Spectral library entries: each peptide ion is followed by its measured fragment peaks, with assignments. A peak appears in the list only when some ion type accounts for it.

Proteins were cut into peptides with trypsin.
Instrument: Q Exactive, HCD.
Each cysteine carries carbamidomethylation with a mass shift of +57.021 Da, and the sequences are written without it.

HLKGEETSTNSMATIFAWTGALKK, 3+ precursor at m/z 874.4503
	187.144; I=12 [TI-CO internal]
	215.139; I=8 [TI internal]
	223.155; I=37 [a_2]
	230.113; I=8 [TGA internal]
	242.186; I=9 [LK internal]
	251.150; I=53 [b_2]
	275.207; I=16 [y_2]
	388.291; I=10 [y_3]
	516.350; I=23 [y_5]
	549.264; I=10 [b_10(2+)]
	583.775; I=28 [b_11-H2O(2+)]
	592.780; I=27 [b_11(2+)]
	617.397; I=31 [y_6]
	658.297; I=10 [b_12(2+)]
	693.818; I=12 [b_13(2+)]
	735.337; I=38 [b_14-H2O(2+)]
	744.342; I=13 [b_14(2+)]
	795.399; I=12 [b_7]
	803.476; I=48 [y_7]
	1021.582; I=100 [y_9]
	1097.519; I=9 [b_10]
	1134.666; I=31 [y_10]
	1166.545; I=8 [b_11-H2O]
	1184.554; I=9 [b_11]
	1186.102; I=9 [y_22(2+)]
	1186.602; I=16 [y_22(2+) isotope]
	1235.713; I=44 [y_11]
	1306.752; I=33 [y_12]
	1437.795; I=9 [y_13]
Posterior probability: 0.99

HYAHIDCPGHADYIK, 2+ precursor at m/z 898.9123
	136.076; I=10 [imm Y]
	147.113; I=13 [y_1]
	209.103; I=17 [AH internal]
	260.197; I=10 [y_2]
	273.134; I=69 [a_2]
	301.129; I=100 [b_2]
	354.156; I=61 [b_3-H2O]
	372.166; I=38 [b_3]
	423.260; I=17 [y_3]
	437.214; I=8 [AHID internal]
	478.205; I=9 [PGHAD internal]
	481.231; I=13 [a_4]
	509.226; I=19 [b_4]
	538.287; I=13 [y_4]
	594.314; I=11 [a_5]
	594.754; I=13 [b_10(2+)]
	609.324; I=14 [y_5]
	622.310; I=15 [b_5]
	687.785; I=53 [b_12(2+)]
	713.332; I=8 [y_12(2+)]
	737.336; I=22 [b_6]
	769.317; I=29 [b_13(2+)]
	825.859; I=9 [b_14(2+)]
	830.382; I=9 [y_14(2+)]
	1051.441; I=10 [b_9]
	1060.487; I=24 [y_9]
	1175.515; I=29 [y_10]
	1288.599; I=22 [y_11]
	1374.565; I=10 [b_12]
	1425.658; I=24 [y_12]
	1496.695; I=31 [y_13]
Posterior probability: 0.99

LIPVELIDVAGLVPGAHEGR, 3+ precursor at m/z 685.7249
	143.118; I=7 [VA-CO internal]
	169.133; I=17 [PV-CO internal]
	171.112; I=5 [VA internal]
	175.119; I=7 [y_1]
	197.128; I=16 [PV internal]
	199.180; I=25 [a_2]
	201.123; I=5 [VE-CO internal]
	215.139; I=12 [EL-CO internal]
	227.175; I=9 [b_2]
	229.118; I=6 [VE internal]
	232.140; I=7 [y_2]
	242.149; I=4 [AGL internal]
	243.133; I=13 [EL internal]
	326.170; I=19 [PVE internal]
	342.201; I=6 [VEL internal]
	361.182; I=4 [y_3]
	362.180; I=44 [y_7(2+)]
	439.254; I=16 [IPVE internal]
	498.242; I=5 [y_4]
	552.339; I=5 [b_5]
	626.299; I=10 [y_6]
	667.365; I=14 [PVELID internal]
	706.324; I=4 [y_7-NH3]
	723.352; I=100 [y_7]
	822.420; I=10 [y_8]
	992.525; I=13 [y_10]
	1063.563; I=12 [y_11]
	1162.628; I=4 [y_12]
	1277.658; I=7 [y_13]
Posterior probability: 0.99

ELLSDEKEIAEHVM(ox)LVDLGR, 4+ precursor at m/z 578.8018
	173.128; I=27 [LS-CO internal]
	175.119; I=38 [y_1]
	199.181; I=35 [LL-CO internal]
	201.123; I=40 [LS internal]
	203.066; I=18 [SD internal]
	215.139; I=94 [a_2]
	225.123; I=16 [b_2-H2O]
	227.175; I=20 [LL internal]
	243.134; I=36 [b_2]
	345.224; I=100 [y_3]
	460.252; I=64 [y_4]
	528.288; I=21 [y_9(2+)]
	559.321; I=28 [y_5]
	628.326; I=31 [y_11(2+)]
	652.995; I=47 [y_17(3+)]
	672.403; I=33 [y_6]
	684.869; I=22 [y_12(2+)]
	690.689; I=22 [y_18(3+)]
	749.390; I=27 [y_13(2+)]
	755.440; I=51 [y_7-CH4SO]
	819.440; I=37 [y_7]
	918.506; I=16 [y_8]
	926.448; I=16 [b_8-H2O]
Posterior probability: 0.99